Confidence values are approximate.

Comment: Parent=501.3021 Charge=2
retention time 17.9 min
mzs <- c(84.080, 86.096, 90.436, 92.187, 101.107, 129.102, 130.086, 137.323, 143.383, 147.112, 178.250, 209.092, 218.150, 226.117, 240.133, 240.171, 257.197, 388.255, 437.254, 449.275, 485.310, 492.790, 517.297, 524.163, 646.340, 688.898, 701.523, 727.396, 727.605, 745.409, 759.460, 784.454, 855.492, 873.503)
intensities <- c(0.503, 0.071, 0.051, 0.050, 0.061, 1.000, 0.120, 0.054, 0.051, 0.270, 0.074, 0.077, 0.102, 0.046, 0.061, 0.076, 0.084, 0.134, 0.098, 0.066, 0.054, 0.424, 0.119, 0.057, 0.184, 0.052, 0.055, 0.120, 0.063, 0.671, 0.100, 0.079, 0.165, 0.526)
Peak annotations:
147.112 → y1 +K
218.150 → y2 +A
388.255 → y4 +GL
517.297 → y5 +E
646.340 → y6 +E
745.409 → y7 +V
873.503 → y8 +K
437.254 → y8++
257.197 → b2 +KK
485.310 → b4 +VE
784.454 → b7 +EGL
855.492 → b8 +A
129.102 → y1-H2O
130.086 → y1-NH3
727.396 → y7-H2O
240.171 → b2-NH3
101.107 → a1
492.790 → precursor-NH3++
84.080 → imm K-NH3
86.096 → imm L/I
Best candidate: KKVEEGLAK
Estimated probability: 99%
Modified residues: none; Precursor error: -2.0 ppm; Matched intensity: 85%; Bonds covered: 7 of 8; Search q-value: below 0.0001; Organism: Prevotella intermedia; Order taken from the database: G6-L7

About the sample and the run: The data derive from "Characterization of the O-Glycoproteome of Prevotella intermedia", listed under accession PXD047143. Sample origin: Prevotella intermedia ATCC 25611 = DSM 20706. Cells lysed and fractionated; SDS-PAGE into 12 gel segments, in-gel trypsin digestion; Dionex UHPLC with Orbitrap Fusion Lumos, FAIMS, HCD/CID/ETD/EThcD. Experimental condition: strain: ATCC 25611. Digest: trypsin. The spectra were recorded on Orbitrap Fusion Lumos.